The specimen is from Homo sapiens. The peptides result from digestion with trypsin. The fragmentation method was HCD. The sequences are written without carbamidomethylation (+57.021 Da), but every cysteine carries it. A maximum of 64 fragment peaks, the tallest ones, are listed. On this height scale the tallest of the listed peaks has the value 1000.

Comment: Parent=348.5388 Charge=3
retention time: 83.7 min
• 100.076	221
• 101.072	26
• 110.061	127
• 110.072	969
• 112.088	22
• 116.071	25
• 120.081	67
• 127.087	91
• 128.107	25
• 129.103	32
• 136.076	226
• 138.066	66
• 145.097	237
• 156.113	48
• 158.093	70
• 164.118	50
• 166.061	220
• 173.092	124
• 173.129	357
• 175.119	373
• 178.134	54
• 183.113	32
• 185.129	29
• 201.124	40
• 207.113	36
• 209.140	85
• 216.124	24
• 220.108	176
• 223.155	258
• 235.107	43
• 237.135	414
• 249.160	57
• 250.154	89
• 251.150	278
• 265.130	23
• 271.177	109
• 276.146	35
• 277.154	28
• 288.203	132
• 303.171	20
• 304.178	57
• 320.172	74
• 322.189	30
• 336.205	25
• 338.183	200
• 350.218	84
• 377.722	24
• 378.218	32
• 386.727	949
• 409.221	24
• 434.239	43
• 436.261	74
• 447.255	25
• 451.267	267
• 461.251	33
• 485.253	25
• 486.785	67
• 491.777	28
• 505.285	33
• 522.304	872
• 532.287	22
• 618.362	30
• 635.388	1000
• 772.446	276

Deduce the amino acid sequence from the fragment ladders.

The precursor at m/z 348.5388 with charge 3+ has a neutral mass of 1042.595 Da.

y ladder as read from the C-terminus, with water plus a proton (19.018) as the base:
y1 175.119: +156.101 = R
y2 288.203: +113.084 = L/I
y3 451.267: +163.064 = Y
y5 635.388: +184.121 = a mass that would fit A + L/I
y6 772.446: +137.058 = H
End of the y ladder to MH+: 271.16 = an open gap

b fragments, read from the N-terminus, starting with one proton (1.007):
b2 173.092: +172.085 = a mass that would fit A + T
b4 409.221: +236.129 = a mass that would fit H + V
b5 522.304: +113.083 = L/I

Given the precursor mass, the b ion at 173.092 and the y ion at 772.446 break bonds that are 99.07 apart: V
Given the precursor mass, the b ion at 522.304 and the y ion at 451.267 break bonds that are 71.04 apart: A

What the steps support is [gap 172.085]VHLAYLR; they leave the rest open. L is written for L/I.

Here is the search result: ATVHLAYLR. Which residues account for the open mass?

172.085 Da is AT, whose residues add up to 172.085.
The whole peptide comes to 1042.592 Da, against 1042.595 measured.

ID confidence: confident
Peak identities:
635.39 → y(5)
110.07 → Imm-H
386.73 → y(6)++
522.30 → b(5)
237.14 → int. VH
175.12 → y(1)
173.13 → int. TV-CO
251.15 → int. HL
772.45 → y(6)
451.27 → y(3)
223.16 → int. HL-CO
145.10 → a(2)
136.08 → Imm-Y
338.18 → int. TVH
288.20 → y(2)
173.09 → b(2)
271.18 → y(2)-NH3
209.14 → int. VH-CO
350.22 → int. VHL
320.17 → int. TVH-H2O
436.26 → y(7)++
158.09 → y(1)-NH3
486.79 → y(8)++
249.16 → int. YL-CO
434.24 → y(3)-NH3
235.11 → int. AY
201.12 → int. TV
207.11 → int. AY-CO
183.11 → int. TV-H2O
378.22 → y(6)-NH3++
618.36 → y(5)-NH3
322.19 → int. HLA
185.13 → int. LA
277.15 → int. YL
485.25 → int. HLAY
409.22 → b(4)
112.09 → Imm-R-NH3